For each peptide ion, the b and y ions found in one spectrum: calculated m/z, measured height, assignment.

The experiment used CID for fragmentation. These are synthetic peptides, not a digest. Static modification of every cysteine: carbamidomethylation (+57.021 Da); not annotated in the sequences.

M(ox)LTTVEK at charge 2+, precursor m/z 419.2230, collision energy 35
Peak: 147.113 / 7 [y1];
Peak: 261.127 / 33 [b2];
Peak: 276.155 / 9 [y2];
Peak: 289.163 / 1 [y5++];
Peak: 345.705 / 1 [y6++];
Peak: 362.174 / 5 [b3];
Peak: 375.224 / 4 [y3];
Peak: 463.222 / 1 [b4];
Peak: 476.271 / 14 [y4];
Peak: 562.291 / 1 [b5];
Peak: 577.319 / 100 [y5];
Peak: 690.403 / 10 [y6];
Peak: 691.333 / 8 [b6]

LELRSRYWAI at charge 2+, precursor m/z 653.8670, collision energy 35
Peak: 203.139 / 1 [y2];
Peak: 243.134 / 1 [b2];
Peak: 300.179 / 1 [b5++];
Peak: 356.218 / 1 [b3];
Peak: 378.230 / 2 [b6++];
Peak: 389.218 / 1 [y3];
Peak: 398.211 / 1 [y6++];
Peak: 459.761 / 1 [b7++];
Peak: 476.262 / 11 [y7++];
Peak: 512.319 / 2 [b4];
Peak: 532.804 / 100 [y8++];
Peak: 552.801 / 3 [b8++];
Peak: 588.320 / 7 [b9++];
Peak: 597.325 / 38 [y9++];
Peak: 599.351 / 1 [b5];
Peak: 708.383 / 1 [y5];
Peak: 755.452 / 1 [b6];
Peak: 795.415 / 4 [y6];
Peak: 918.516 / 1 [b7];
Peak: 951.516 / 1 [y7];
Peak: 1064.600 / 1 [y8];
Peak: 1104.595 / 1 [b8];
Peak: 1175.632 / 1 [b9]

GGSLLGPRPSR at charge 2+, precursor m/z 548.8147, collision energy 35
Peak: 175.119 / 32 [y1];
Peak: 202.082 / 24 [b3];
Peak: 262.151 / 5 [y2];
Peak: 306.682 / 19 [y5++];
Peak: 315.166 / 43 [b4];
Peak: 335.193 / 42 [y6++];
Peak: 359.204 / 89 [y3];
Peak: 391.735 / 35 [y7++];
Peak: 418.243 / 3 [b9++];
Peak: 428.250 / 18 [b5];
Peak: 448.277 / 37 [y8++];
Peak: 461.759 / 9 [b10++];
Peak: 485.272 / 12 [b6];
Peak: 491.793 / 31 [y9++];
Peak: 515.305 / 4 [y4];
Peak: 582.325 / 1 [b7];
Peak: 612.358 / 20 [y5];
Peak: 669.379 / 50 [y6];
Peak: 738.426 / 100 [b8];
Peak: 782.463 / 21 [y7];
Peak: 835.478 / 4 [b9];
Peak: 895.547 / 10 [y8];
Peak: 922.510 / 65 [b10]

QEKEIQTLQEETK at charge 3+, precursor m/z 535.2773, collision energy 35
Peak: 189.105 / 1 [y3++];
Peak: 248.160 / 30 [y2];
Peak: 258.108 / 4 [b2];
Peak: 258.127 / 4 [b4++];
Peak: 314.669 / 1 [b5++];
Peak: 317.656 / 4 [y5++];
Peak: 374.198 / 11 [y6++];
Peak: 377.203 / 7 [y3];
Peak: 378.698 / 16 [b6++];
Peak: 386.203 / 2 [b3];
Peak: 424.722 / 15 [y7++];
Peak: 429.222 / 9 [b7++];
Peak: 485.764 / 21 [b8++];
Peak: 488.751 / 11 [y8++];
Peak: 506.246 / 34 [y4];
Peak: 515.246 / 6 [b4];
Peak: 545.293 / 2 [y9++];
Peak: 549.793 / 2 [b9++];
Peak: 614.314 / 25 [b10++];
Peak: 628.330 / 13 [b5];
Peak: 634.304 / 100 [y5];
Peak: 673.862 / 12 [y11++];
Peak: 678.836 / 15 [b11++];
Peak: 729.360 / 12 [b12++];
Peak: 738.383 / 8 [y12++];
Peak: 747.388 / 28 [y6];
Peak: 756.389 / 9 [b6];
Peak: 848.436 / 60 [y7];
Peak: 857.436 / 4 [b7];
Peak: 970.520 / 2 [b8];
Peak: 976.495 / 2 [y8];
Peak: 1098.579 / 1 [b9]

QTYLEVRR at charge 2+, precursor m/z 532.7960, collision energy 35
Peak: 175.119 / 82 [y1];
Peak: 230.114 / 17 [b2];
Peak: 280.169 / 3 [y4++];
Peak: 331.220 / 14 [y2];
Peak: 336.711 / 7 [y5++];
Peak: 393.177 / 14 [b3];
Peak: 418.243 / 34 [y6++];
Peak: 430.288 / 100 [y3];
Peak: 445.740 / 16 [b7++];
Peak: 468.767 / 36 [y7++];
Peak: 506.261 / 58 [b4];
Peak: 559.331 / 28 [y4];
Peak: 635.304 / 21 [b5];
Peak: 672.415 / 30 [y5];
Peak: 734.372 / 13 [b6];
Peak: 835.478 / 28 [y6];
Peak: 890.473 / 96 [b7];
Peak: 936.526 / 12 [y7]

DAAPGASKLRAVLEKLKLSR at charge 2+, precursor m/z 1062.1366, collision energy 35
Peak: 355.161 / 1 [b4];
Peak: 375.235 / 1 [y3];
Peak: 412.183 / 1 [b5];
Peak: 483.220 / 1 [b6];
Peak: 484.270 / 1 [b10++];
Peak: 503.330 / 1 [y4];
Peak: 569.322 / 1 [b12++];
Peak: 570.252 / 1 [b7];
Peak: 616.414 / 1 [y5];
Peak: 625.864 / 1 [b13++];
Peak: 690.386 / 1 [b14++];
Peak: 698.347 / 1 [b8];
Peak: 713.467 / 1 [y12++];
Peak: 744.509 / 6 [y6];
Peak: 754.433 / 1 [b15++];
Peak: 777.514 / 1 [y13++];
Peak: 810.975 / 1 [b16++];
Peak: 811.431 / 1 [b9];
Peak: 821.030 / 1 [y14++];
Peak: 856.549 / 1 [y15++];
Peak: 873.552 / 1 [y7];
Peak: 875.023 / 1 [b17++];
Peak: 885.060 / 1 [y16++];
Peak: 931.565 / 1 [b18++];
Peak: 933.586 / 4 [y17++];
Peak: 967.532 / 1 [b10];
Peak: 969.105 / 2 [y18++];
Peak: 975.081 / 2 [b19++];
Peak: 986.636 / 3 [y8];
Peak: 1004.623 / 100 [y19++];
Peak: 1038.569 / 1 [b11];
Peak: 1085.704 / 1 [y9];
Peak: 1137.637 / 1 [b12];
Peak: 1156.741 / 3 [y10];
Peak: 1250.722 / 1 [b13];
Peak: 1312.842 / 1 [y11];
Peak: 1379.764 / 5 [b14];
Peak: 1425.926 / 1 [y12];
Peak: 1507.859 / 1 [b15];
Peak: 1554.021 / 1 [y13];
Peak: 1620.943 / 1 [b16];
Peak: 1641.053 / 1 [y14];
Peak: 1712.090 / 1 [y15];
Peak: 1749.038 / 1 [b17];
Peak: 1769.112 / 1 [y16];
Peak: 1862.122 / 1 [b18];
Peak: 1937.202 / 1 [y18];
Peak: 1949.154 / 1 [b19]

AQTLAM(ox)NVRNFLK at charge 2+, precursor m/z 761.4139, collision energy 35
Peak: 260.197 / 12 [y2];
Peak: 301.151 / 24 [b3];
Peak: 407.265 / 14 [y3];
Peak: 414.235 / 10 [b4];
Peak: 485.272 / 18 [b5];
Peak: 501.263 / 15 [b9++];
Peak: 519.282 / 13 [y8++];
Peak: 521.308 / 42 [y4];
Peak: 558.285 / 32 [b10++];
Peak: 611.342 / 61 [y10++];
Peak: 631.819 / 79 [b11++];
Peak: 632.307 / 29 [b6];
Peak: 661.866 / 84 [y11++];
Peak: 677.409 / 60 [y5];
Peak: 688.361 / 32 [b12++];
Peak: 746.350 / 60 [b7];
Peak: 776.478 / 18 [y6];
Peak: 845.419 / 20 [b8];
Peak: 890.521 / 43 [y7];
Peak: 1001.520 / 36 [b9];
Peak: 1037.556 / 44 [y8];
Peak: 1108.593 / 52 [y9];
Peak: 1115.563 / 23 [b10];
Peak: 1221.677 / 18 [y10];
Peak: 1262.631 / 54 [b11];
Peak: 1322.725 / 21 [y11];
Peak: 1375.715 / 100 [b12]

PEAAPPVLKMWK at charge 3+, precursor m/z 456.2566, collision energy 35
Peak: 147.113 / 2 [y1];
Peak: 167.100 / 1 [y2++];
Peak: 227.103 / 23 [b2];
Peak: 232.620 / 1 [y3++];
Peak: 296.667 / 2 [y4++];
Peak: 298.140 / 8 [b3];
Peak: 333.192 / 3 [y2];
Peak: 353.209 / 11 [y5++];
Peak: 369.177 / 14 [b4];
Peak: 402.744 / 1 [y6++];
Peak: 451.270 / 3 [y7++];
Peak: 464.233 / 10 [y3];
Peak: 466.230 / 28 [b5];
Peak: 499.796 / 70 [y8++];
Peak: 517.789 / 4 [b10++];
Peak: 535.315 / 20 [y9++];
Peak: 563.282 / 2 [b6];
Peak: 570.834 / 100 [y10++];
Peak: 592.328 / 14 [y4];
Peak: 610.828 / 4 [b11++];
Peak: 635.355 / 39 [y11++];
Peak: 662.351 / 17 [b7];
Peak: 705.412 / 24 [y5];
Peak: 775.435 / 6 [b8];
Peak: 804.480 / 5 [y6];
Peak: 901.533 / 7 [y7];
Peak: 903.530 / 1 [b9];
Peak: 998.586 / 5 [y8];
Peak: 1034.570 / 1 [b10];
Peak: 1069.623 / 1 [y9]

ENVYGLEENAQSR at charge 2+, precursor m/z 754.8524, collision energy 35
Peak: 244.093 / 6 [b2];
Peak: 262.151 / 9 [y2];
Peak: 343.161 / 14 [b3];
Peak: 390.210 / 14 [y3];
Peak: 417.191 / 1 [y7++];
Peak: 461.247 / 19 [y4];
Peak: 473.733 / 1 [y8++];
Peak: 502.244 / 1 [y9++];
Peak: 506.225 / 7 [b4];
Peak: 563.246 / 4 [b5];
Peak: 575.290 / 35 [y5];
Peak: 583.775 / 29 [y10++];
Peak: 633.310 / 16 [y11++];
Peak: 676.330 / 18 [b6];
Peak: 690.331 / 1 [y12++];
Peak: 704.332 / 49 [y6];
Peak: 805.373 / 10 [b7];
Peak: 833.375 / 100 [y7];
Peak: 934.415 / 9 [b8];
Peak: 946.459 / 21 [y8];
Peak: 1003.480 / 90 [y9];
Peak: 1048.458 / 4 [b9];
Peak: 1119.495 / 8 [b10];
Peak: 1166.544 / 52 [y10];
Peak: 1247.554 / 10 [b11];
Peak: 1265.612 / 7 [y11];
Peak: 1334.586 / 2 [b12]

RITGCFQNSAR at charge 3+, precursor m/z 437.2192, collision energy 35
Peak: 135.600 / 1 [b2++];
Peak: 167.098 / 1 [y3++];
Peak: 175.119 / 5 [y1];
Peak: 186.124 / 1 [b3++];
Peak: 214.634 / 1 [b4++];
Peak: 224.119 / 4 [y4++];
Peak: 246.156 / 10 [y2];
Peak: 270.192 / 7 [b2];
Peak: 288.148 / 16 [y5++];
Peak: 294.650 / 23 [b5++];
Peak: 333.188 / 25 [y3];
Peak: 361.683 / 33 [y6++];
Peak: 368.184 / 41 [b6++];
Peak: 371.240 / 9 [b3];
Peak: 428.262 / 91 [b4];
Peak: 432.213 / 7 [b7++];
Peak: 441.698 / 1 [y7++];
Peak: 447.231 / 94 [y4];
Peak: 470.209 / 10 [y8++];
Peak: 489.235 / 37 [b8++];
Peak: 520.733 / 3 [y9++];
Peak: 532.751 / 22 [b9++];
Peak: 568.269 / 4 [b10++];
Peak: 575.290 / 39 [y5];
Peak: 577.275 / 3 [y10++];
Peak: 588.292 / 100 [b5];
Peak: 722.358 / 10 [y6];
Peak: 735.361 / 15 [b6];
Peak: 863.419 / 3 [b7]

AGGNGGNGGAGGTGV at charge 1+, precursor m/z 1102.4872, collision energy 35
Peak: 461.235 / 8 [y6];
Peak: 518.257 / 12 [y7];
Peak: 528.216 / 4 [b7];
Peak: 575.278 / 58 [y8];
Peak: 585.238 / 13 [b8];
Peak: 642.259 / 6 [b9];
Peak: 689.321 / 40 [y9];
Peak: 713.296 / 31 [b10];
Peak: 746.343 / 12 [y10];
Peak: 770.318 / 10 [b11];
Peak: 803.364 / 56 [y11];
Peak: 827.339 / 16 [b12];
Peak: 917.407 / 29 [y12];
Peak: 928.387 / 38 [b13];
Peak: 974.429 / 100 [y13];
Peak: 985.408 / 46 [b14];
Peak: 1031.450 / 6 [y14]